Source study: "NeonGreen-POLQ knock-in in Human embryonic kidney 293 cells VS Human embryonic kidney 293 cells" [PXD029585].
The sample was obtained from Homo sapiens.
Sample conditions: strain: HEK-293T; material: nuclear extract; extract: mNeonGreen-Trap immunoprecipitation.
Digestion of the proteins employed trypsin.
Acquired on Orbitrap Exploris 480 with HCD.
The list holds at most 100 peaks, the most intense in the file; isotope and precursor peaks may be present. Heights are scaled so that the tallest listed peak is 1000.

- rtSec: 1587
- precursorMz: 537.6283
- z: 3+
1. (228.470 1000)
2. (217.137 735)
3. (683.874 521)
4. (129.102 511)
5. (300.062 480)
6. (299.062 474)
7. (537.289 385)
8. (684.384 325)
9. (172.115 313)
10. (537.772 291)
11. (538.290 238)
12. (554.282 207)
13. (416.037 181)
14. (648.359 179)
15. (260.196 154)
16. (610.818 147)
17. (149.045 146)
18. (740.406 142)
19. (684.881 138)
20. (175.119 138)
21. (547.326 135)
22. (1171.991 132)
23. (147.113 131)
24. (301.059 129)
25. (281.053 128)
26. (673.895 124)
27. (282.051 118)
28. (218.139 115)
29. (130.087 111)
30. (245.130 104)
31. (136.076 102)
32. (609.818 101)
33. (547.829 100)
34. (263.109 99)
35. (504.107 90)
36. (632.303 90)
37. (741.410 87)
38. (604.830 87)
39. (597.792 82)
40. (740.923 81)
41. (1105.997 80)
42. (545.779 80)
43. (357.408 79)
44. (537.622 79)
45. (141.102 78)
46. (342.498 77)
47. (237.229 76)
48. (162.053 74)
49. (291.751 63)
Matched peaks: y1 147.11; y2 260.20; y9++ 547.33; y10++ 604.83; y11++ 648.36; y12++ 683.87; y13++ 740.41; b2 245.13; y1-H2O 129.10; y1-NH3 130.09; a2 217.14; prec+++ 537.62; a2 M+1 218.14; y9++ M+1 547.83
Interpretation: MIASDSHRPEVKLK (confidence 0.99)
Error: +1.3 ppm | Intensity explained: 33% | Bonds covered: 7 of 13 | Species: Homo sapiens | Precursor neutral mass: 1609.863 Da | Order taken from the database: S6-K12